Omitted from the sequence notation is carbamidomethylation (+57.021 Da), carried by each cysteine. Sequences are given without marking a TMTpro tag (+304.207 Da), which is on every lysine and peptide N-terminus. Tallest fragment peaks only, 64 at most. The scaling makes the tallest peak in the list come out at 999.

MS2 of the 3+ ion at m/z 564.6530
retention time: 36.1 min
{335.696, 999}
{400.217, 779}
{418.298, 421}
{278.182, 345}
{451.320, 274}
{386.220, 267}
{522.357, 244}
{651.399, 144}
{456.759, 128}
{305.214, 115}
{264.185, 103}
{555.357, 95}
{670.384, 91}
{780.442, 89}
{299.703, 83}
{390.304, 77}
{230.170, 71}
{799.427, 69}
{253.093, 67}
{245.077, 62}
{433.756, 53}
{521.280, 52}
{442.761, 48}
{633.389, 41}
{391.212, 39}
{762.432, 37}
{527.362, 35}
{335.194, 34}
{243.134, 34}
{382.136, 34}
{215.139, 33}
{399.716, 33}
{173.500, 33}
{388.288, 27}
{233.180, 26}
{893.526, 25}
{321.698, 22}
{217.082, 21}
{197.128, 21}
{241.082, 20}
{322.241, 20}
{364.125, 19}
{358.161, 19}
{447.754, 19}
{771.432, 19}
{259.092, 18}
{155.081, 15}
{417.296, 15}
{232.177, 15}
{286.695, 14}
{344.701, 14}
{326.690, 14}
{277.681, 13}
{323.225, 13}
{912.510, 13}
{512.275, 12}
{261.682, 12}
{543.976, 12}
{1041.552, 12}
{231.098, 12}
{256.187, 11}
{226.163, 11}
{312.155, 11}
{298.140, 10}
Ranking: {"LHDELEEAK": 0.99}
Molecular formula: C62[13C]14H124N14[15N]4O24
Precursor mass error: -0.9 ppm
Explained intensity: 82%
Measured neutral mass: 1690.937 Da
Order not shown by the fragments: none
Matched peaks:
451.320  y1+
226.163  y1++
522.357  y2+
261.682  y2++
651.399  y3+
780.442  y4+
893.526  y5+
418.298  b1+
555.357  b2+
278.182  b2++
670.384  b3+
335.696  b3++
799.427  b4+
400.217  b4++
912.510  b5+
456.759  b5++
1041.552  b6+
521.280  b6++
633.389  y3-H2O+
762.432  y4-H2O+
326.690  b3-H2O++
391.212  b4-H2O++
447.754  b5-H2O++
512.275  b6-H2O++
390.304  a1+
527.362  a2+
771.432  a4+
215.139  internal EL-CO
217.082  internal DE-CO
231.098  internal EE-CO
241.082  internal EE-H2O
243.134  internal EL
245.077  internal DE
253.093  internal HD
259.092  internal EE
358.161  internal DEL
364.125  internal HDE-H2O
382.136  internal HDE
305.214  cleaved tag

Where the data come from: Organism of origin: Rattus norvegicus. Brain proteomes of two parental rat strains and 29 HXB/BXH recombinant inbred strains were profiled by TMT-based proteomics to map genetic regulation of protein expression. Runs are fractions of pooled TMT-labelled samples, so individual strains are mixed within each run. Experimental condition: material: whole brain. The protease here was trypsin. Mass spectrometer: Orbitrap Fusion. Fragmentation method: HCD.